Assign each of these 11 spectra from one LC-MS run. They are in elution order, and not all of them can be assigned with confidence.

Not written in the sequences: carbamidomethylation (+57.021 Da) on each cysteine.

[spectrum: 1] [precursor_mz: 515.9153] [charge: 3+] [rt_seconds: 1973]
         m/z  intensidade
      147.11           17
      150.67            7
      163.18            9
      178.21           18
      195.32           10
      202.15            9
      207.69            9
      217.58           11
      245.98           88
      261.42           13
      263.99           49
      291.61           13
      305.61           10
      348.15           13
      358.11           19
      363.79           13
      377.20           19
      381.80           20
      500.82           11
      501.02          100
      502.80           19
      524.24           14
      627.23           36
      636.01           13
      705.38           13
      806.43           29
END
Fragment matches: 147.11 -> y1 +K, 377.20 -> y3 +TE, 705.38 -> y6 +NTI, 806.43 -> y7 +T, 627.23 -> b5, 305.61 -> b5-NH3++
Best match: NHM(+15.99)NNLTNTITEK
Conf.: 0.90
Chemical formula: C62H104N20O24S
Mass error: -0.8 ppm
Intensity explained: 21%
Observed mass: 1544.724 Da

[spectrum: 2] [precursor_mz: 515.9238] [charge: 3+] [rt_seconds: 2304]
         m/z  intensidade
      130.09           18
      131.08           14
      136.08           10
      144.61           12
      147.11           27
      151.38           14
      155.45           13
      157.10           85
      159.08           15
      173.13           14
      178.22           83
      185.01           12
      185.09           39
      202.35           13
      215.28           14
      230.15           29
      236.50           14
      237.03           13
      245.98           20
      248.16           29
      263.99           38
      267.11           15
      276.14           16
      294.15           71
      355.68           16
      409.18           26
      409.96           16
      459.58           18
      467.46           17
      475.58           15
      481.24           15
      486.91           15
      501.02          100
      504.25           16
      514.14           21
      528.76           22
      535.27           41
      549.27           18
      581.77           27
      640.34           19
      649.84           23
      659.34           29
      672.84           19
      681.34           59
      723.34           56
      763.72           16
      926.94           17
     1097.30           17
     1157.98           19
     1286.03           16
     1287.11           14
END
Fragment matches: 147.11 -> y1 +K, 294.15 -> y2 +M(+15.99), 409.18 -> y3 +D, 723.34 -> y6 +NTV, 681.34 -> y12++, 486.91 -> y13+++ +P, 185.09 -> b2 +SP, 355.68 -> b7++, 130.09 -> y1-NH3, 230.15 -> y2-CH4SO, 276.14 -> y2-H2O, 659.34 -> y6-CH4SO, 528.76 -> y9-H2O++, 157.10 -> a2
Best match: SPSLSHTINTVDM(+15.99)K
Conf.: 0.90
Chemical formula: C64H108N18O24S
Mass error: -0.6 ppm
Intensity explained: 39%
Observed mass: 1544.750 Da

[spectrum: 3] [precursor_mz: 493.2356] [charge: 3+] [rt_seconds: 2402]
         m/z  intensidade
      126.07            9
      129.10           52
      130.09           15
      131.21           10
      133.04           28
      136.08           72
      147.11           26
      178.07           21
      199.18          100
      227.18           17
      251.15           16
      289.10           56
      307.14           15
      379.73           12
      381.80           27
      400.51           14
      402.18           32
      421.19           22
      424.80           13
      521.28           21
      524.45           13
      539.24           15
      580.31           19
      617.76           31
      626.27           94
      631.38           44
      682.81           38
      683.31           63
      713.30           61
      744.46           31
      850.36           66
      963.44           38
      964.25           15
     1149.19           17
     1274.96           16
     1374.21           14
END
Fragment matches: 147.11 -> y1 +K, 307.14 -> y2 +C, 421.19 -> y3 +N, 713.30 -> y5 +YE, 850.36 -> y6 +H, 963.44 -> y7 +L, 626.27 -> y9++ +CQ, 682.81 -> y10++ +L, 227.18 -> b2 +LL, 129.10 -> y1-H2O, 130.09 -> y1-NH3, 617.76 -> y9-NH3++, 199.18 -> a2, 251.15 -> internal-LH, 289.10 -> internal-CQ, 402.18 -> internal-LCQ, 539.24 -> internal-CQLH, 133.04 -> imm(C(cam)), 136.08 -> imm(Y), 683.31 -> y10++ isotope
Best match: LLCQLHYENCK
Conf.: 0.99
Chemical formula: C63H100N18O19S2
Mass error: -0.3 ppm
Intensity explained: 74%
Observed mass: 1476.685 Da

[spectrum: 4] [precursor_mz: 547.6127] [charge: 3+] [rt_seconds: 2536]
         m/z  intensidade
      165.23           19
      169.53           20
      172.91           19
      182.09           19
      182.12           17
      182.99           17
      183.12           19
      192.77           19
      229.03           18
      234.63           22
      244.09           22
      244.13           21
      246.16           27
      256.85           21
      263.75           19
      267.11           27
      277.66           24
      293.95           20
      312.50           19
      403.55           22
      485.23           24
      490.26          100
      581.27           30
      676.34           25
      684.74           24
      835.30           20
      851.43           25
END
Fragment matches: 490.26 -> y5, 267.11 -> b2 +EH, 581.27 -> b5 +INS, 244.13 -> y2-NH3, 676.34 -> b6-H2O
Best match: EHINSLTDQIAGTNK
Conf.: 0.60
Could also be: something else (confidence 0.40)
Observed mass: 1639.816 Da

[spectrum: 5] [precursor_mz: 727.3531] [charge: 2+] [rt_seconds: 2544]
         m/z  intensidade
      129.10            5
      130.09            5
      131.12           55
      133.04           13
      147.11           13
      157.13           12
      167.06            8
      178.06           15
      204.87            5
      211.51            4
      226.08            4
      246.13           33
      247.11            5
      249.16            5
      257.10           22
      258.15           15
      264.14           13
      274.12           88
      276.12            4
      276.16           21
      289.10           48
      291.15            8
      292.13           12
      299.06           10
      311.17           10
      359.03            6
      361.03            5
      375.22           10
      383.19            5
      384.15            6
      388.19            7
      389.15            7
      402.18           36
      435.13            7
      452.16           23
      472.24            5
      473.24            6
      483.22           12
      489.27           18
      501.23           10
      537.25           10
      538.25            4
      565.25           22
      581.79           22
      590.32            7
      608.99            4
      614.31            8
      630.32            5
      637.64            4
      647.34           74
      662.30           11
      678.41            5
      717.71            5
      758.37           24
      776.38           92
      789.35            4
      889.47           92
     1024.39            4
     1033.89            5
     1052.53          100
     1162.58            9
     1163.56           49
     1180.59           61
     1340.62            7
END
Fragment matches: 147.11 -> y1 +K, 276.16 -> y2 +E, 375.22 -> y3 +V, 489.27 -> y4 +N, 590.32 -> y5 +T, 647.34 -> y6 +G, 776.38 -> y7 +E, 889.47 -> y8 +I, 1052.53 -> y9 +Y, 1180.59 -> y10 +Q, 1340.62 -> y11 +C, 274.12 -> b2 +LC, 402.18 -> b3 +Q, 565.25 -> b4 +Y, 129.10 -> y1-H2O, 130.09 -> y1-NH3, 258.15 -> y2-H2O, 472.24 -> y4-NH3, 630.32 -> y6-NH3, 758.37 -> y7-H2O, 1162.58 -> y10-H2O, 1163.56 -> y10-NH3, 581.79 -> y10-H2O++, 662.30 -> y11-NH3++, 246.13 -> a2, 537.25 -> a4, 264.14 -> internal-QY-CO, 289.10 -> internal-CQ, 292.13 -> internal-QY, 452.16 -> internal-CQY, 133.04 -> imm(C(cam))
Best match: LCQYIEGTNVEK
Conf.: 0.99
Chemical formula: C62H100N16O22S
Mass error: -0.2 ppm
Intensity explained: 77%
Observed mass: 1452.692 Da

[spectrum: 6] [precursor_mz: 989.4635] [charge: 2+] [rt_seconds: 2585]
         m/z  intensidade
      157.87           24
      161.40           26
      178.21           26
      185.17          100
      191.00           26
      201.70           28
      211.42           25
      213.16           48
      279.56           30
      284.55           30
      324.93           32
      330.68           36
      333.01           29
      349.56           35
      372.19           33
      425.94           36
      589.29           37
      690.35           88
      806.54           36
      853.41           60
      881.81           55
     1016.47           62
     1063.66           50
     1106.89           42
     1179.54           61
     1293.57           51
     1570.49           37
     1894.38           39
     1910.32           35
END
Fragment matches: 589.29 -> y5, 690.35 -> y6 +T, 853.41 -> y7 +Y, 1016.47 -> y8 +Y, 1179.54 -> y9 +Y, 1293.57 -> y10 +N, 213.16 -> b2 +VI, 372.19 -> y3-H2O, 185.17 -> a2
Best match: VIENTQNYYYTAQENK
Conf.: 0.90
Chemical formula: C87H128N22O31
Mass error: +0.4 ppm
Intensity explained: 44%
Observed mass: 1976.912 Da

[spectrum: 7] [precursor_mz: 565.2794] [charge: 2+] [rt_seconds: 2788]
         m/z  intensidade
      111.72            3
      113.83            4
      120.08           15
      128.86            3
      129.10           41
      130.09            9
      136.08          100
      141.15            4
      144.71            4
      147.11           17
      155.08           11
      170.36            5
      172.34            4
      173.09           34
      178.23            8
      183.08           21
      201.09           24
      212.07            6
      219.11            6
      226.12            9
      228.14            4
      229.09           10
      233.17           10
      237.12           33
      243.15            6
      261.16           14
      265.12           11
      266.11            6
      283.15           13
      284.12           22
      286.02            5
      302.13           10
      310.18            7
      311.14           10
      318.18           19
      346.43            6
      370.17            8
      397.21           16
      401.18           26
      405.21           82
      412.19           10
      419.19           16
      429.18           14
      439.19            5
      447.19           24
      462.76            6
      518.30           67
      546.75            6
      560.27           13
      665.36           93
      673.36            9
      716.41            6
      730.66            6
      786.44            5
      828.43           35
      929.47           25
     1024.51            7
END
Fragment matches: 147.11 -> y1 +K, 261.16 -> y2 +N, 318.18 -> y3 +G, 405.21 -> y4 +S, 518.30 -> y5 +L, 665.36 -> y6 +F, 828.43 -> y7 +Y, 929.47 -> y8 +T, 201.09 -> b2 +EA, 302.13 -> b3 +T, 129.10 -> y1-H2O, 130.09 -> y1-NH3, 243.15 -> y2-H2O, 183.08 -> b2-H2O, 284.12 -> b3-H2O, 447.19 -> b4-H2O, 173.09 -> a2, 237.12 -> internal-TY-CO, 265.12 -> internal-TY, 283.15 -> internal-YF-CO, 311.14 -> internal-YF, 412.19 -> internal-TYF, 120.08 -> imm(F), 136.08 -> imm(Y)
Best match: EATYFLSGNK
Conf.: 0.99
Chemical formula: C51H76N12O17
Mass error: -0.8 ppm
Intensity explained: 74%
Observed mass: 1128.544 Da
Probably mixed in: NNNLLYSYK, charge 2, m/z 564.79; its peaks: 229.09 -> b2, 310.18 -> y2, 397.21 -> y3, 560.27 -> y4, 673.36 -> y5, 786.44 -> y6

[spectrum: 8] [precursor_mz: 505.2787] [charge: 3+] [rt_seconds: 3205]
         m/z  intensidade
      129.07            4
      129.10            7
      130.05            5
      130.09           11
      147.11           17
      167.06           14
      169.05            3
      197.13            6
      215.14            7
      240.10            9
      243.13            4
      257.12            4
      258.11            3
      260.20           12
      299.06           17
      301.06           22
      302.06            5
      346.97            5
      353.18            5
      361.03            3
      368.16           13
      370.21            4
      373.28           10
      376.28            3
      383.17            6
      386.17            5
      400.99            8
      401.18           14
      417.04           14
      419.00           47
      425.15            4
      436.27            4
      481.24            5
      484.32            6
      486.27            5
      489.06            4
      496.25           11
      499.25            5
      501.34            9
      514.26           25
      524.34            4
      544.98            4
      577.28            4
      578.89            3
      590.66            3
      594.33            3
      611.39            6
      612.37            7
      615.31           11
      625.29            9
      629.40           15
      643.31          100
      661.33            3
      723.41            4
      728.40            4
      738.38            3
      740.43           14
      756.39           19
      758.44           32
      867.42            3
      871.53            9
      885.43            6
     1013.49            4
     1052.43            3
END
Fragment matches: 147.11 -> y1 +K, 260.20 -> y2 +L, 373.28 -> y3 +L, 501.34 -> y4 +Q, 629.40 -> y5 +Q, 758.44 -> y6 +E, 871.53 -> y7 +I, 436.27 -> y7++, 401.18 -> b3 +ERD, 514.26 -> b4 +L, 643.31 -> b5 +E, 756.39 -> b6 +I, 885.43 -> b7 +E, 1013.49 -> b8 +Q, 129.10 -> y1-H2O, 130.09 -> y1-NH3, 484.32 -> y4-NH3, 612.37 -> y5-NH3, 740.43 -> y6-H2O, 383.17 -> b3-H2O, 496.25 -> b4-H2O, 625.29 -> b5-H2O, 738.38 -> b6-H2O, 867.42 -> b7-H2O, 486.27 -> a4, 615.31 -> a5, 728.40 -> a6, 215.14 -> internal-LE-CO, 240.10 -> internal-EQ-H2O, 243.13 -> internal-LE, 257.12 -> internal-QQ, 258.11 -> internal-EQ, 368.16 -> internal-EQQ-H2O, 370.21 -> internal-QQL, 386.17 -> internal-EQQ, 499.25 -> internal-IEQQ
Best match: ERDLEIEQQLLK
Conf.: 0.99
Chemical formula: C65H112N18O23
Mass error: -0.3 ppm
Intensity explained: 67%
Observed mass: 1512.814 Da

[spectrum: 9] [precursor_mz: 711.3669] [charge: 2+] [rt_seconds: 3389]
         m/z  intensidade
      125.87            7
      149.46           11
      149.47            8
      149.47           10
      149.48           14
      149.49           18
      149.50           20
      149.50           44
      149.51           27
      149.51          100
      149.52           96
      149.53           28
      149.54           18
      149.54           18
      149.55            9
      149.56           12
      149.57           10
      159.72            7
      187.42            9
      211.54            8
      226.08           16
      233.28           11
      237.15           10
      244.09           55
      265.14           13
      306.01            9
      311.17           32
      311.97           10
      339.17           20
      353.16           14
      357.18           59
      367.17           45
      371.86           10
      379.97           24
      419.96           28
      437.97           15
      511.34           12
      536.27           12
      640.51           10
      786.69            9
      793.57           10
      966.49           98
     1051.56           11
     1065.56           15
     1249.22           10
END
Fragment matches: 536.27 -> y5, 966.49 -> y9, 1065.56 -> y10 +V, 244.09 -> b2 +EN, 357.18 -> b3 +I, 226.08 -> b2-H2O, 339.17 -> b3-H2O
Best match: ENIVPSFVTSNSK
Conf.: 0.90
Chemical formula: C62H100N16O22
Mass error: -0.4 ppm
Intensity explained: 26%
Observed mass: 1420.719 Da

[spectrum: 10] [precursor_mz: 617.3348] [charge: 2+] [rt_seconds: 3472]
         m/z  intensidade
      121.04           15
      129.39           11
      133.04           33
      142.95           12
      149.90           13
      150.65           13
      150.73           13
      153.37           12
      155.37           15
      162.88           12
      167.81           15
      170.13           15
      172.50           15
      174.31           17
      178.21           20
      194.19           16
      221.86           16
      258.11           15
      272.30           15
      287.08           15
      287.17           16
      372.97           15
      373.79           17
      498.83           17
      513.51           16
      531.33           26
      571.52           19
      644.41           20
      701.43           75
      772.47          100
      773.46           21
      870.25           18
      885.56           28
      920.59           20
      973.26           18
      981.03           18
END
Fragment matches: 531.33 -> y5, 644.41 -> y6 +L, 701.43 -> y7 +G, 772.47 -> y8 +A, 885.56 -> y9 +L, 133.04 -> imm(C(cam))
Best match: TSCLAGLSIVGR
Conf.: 0.90
Chemical formula: C51H92N16O17S
Mass error: +0.3 ppm
Intensity explained: 37%
Observed mass: 1232.655 Da

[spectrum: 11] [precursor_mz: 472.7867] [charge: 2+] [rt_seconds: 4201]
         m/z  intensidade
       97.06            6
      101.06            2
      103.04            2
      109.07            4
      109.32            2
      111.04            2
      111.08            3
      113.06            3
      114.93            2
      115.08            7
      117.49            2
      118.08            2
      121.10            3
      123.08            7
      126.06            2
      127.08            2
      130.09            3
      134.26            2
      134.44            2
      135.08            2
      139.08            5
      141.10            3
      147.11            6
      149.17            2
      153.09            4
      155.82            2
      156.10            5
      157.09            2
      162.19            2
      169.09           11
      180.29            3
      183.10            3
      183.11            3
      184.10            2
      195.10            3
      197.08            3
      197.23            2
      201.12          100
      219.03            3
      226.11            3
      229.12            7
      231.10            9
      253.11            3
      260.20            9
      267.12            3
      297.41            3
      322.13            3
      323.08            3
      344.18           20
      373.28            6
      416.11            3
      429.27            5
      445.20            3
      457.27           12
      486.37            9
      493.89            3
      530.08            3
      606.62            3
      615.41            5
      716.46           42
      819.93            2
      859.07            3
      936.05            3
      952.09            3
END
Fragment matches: 147.11 -> y1 +K, 260.20 -> y2 +L, 373.28 -> y3 +L, 486.37 -> y4 +L, 615.41 -> y5 +E, 716.46 -> y6 +T, 229.12 -> b2 +DI, 130.09 -> y1-NH3, 201.12 -> a2, 231.10 -> internal-TE, 344.18 -> internal-ITE, 457.27 -> internal-ITEL
Best match: DITELLLK
Conf.: 0.99
Chemical formula: C43H77N9O14
Mass error: -0.2 ppm
Intensity explained: 58%
Observed mass: 943.559 Da

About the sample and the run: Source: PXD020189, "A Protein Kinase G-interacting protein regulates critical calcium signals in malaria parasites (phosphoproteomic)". The sample was prepared from Plasmodium berghei ANKA. The study examines how the cGMP-dependent protein kinase PKG controls calcium signals in malaria parasites through its partner protein ICM1. Phosphoproteomic analysis in Plasmodium berghei gametocytes maps a densely phosphorylated ICM1 region whose phosphorylation depends on PKG activity. Experimental condition: strain: ANKA. Protease for the digest: trypsin. Instrument for these spectra: Orbitrap Fusion Lumos.